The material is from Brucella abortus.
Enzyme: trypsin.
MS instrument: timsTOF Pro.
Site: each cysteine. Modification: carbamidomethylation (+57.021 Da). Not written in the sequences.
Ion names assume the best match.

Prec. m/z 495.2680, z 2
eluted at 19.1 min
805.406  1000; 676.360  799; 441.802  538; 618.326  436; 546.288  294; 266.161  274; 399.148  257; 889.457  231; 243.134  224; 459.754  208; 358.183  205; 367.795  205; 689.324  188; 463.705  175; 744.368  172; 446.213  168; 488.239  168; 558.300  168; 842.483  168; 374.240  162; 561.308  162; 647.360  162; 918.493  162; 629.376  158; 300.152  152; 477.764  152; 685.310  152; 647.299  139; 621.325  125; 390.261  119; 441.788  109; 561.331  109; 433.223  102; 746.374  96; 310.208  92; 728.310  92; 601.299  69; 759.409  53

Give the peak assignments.
y5 at 561.33, y6 at 676.36, y7 at 805.41, y8 at 918.49, y8++ at 459.75

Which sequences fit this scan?
ALEDATTIR
Confidence: 0.95